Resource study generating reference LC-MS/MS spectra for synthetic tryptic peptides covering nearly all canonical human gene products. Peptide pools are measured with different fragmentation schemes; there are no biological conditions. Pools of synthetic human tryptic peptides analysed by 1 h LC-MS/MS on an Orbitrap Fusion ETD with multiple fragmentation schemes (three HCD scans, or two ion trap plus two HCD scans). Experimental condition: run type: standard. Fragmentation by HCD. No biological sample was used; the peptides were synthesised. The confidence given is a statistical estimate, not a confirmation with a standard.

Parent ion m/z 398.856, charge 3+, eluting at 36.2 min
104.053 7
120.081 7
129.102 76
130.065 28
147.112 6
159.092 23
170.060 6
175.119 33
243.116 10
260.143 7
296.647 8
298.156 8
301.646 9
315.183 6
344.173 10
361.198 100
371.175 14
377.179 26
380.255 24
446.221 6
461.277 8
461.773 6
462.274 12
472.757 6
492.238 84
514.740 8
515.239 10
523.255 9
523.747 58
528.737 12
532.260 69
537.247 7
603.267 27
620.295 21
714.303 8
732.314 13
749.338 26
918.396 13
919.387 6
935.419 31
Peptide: MKWEQMWR
Reliability: 99%
Molecular formula: C54H79N15O12S2; Calculated mass: 1193.5474 Da; Explained intensity: 65%; Bond coverage: 7 of 7; Stretches of unproven order: none
Ions assigned: {"175.119": "y(1)", "361.198": "y(2)", "492.238": "y(3)", "620.295": "y(4)", "749.338": "y(5)", "935.419": "y(6)", "532.260": "y(7)^2", "260.143": "b(2)", "446.221": "b(3)", "344.173": "y(2)-NH3", "603.267": "y(4)-NH3", "732.314": "y(5)-NH3", "918.396": "y(6)-NH3", "523.255": "y(7)-H2O^2", "523.747": "y(7)-NH3^2", "243.116": "b(2)-NH3", "315.183": "internal KW", "104.053": "M immonium", "159.092": "W immonium"}